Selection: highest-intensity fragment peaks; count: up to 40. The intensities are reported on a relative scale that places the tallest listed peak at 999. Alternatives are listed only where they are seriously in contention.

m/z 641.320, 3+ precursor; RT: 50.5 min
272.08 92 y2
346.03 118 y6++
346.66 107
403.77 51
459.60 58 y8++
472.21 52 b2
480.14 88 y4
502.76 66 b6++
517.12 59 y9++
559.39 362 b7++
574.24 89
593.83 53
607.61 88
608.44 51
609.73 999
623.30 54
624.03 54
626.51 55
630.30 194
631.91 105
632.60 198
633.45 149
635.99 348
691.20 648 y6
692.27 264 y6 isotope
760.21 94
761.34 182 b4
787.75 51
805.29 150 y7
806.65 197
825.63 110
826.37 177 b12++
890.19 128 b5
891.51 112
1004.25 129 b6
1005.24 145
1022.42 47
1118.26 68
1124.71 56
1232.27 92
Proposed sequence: (tmt)-ELC(cam)EENLNPNAHPR
Match confidence: very strong
Chemical formula: C77[13C]4H129N24[15N]O27S
Calculated monoisotopic mass: 1920.9315 Da
Intensity explained: 42%
Bond coverage: 8 of 13
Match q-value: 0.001
Observed mass: 1920.938 Da

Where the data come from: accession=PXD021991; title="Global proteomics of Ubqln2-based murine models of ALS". The study covers Homo sapiens and Mus musculus. Sample details: material: hippocampus; tmt channels: Ubqln2 knockout and wild type littermates mixed; method: TMT10-plex SPS-MS3, Orbitrap Fusion; fraction: 6. Enzyme: trypsin. Fragmentation mode: CID. MS2 resolution: low (0.5 m/z tolerance).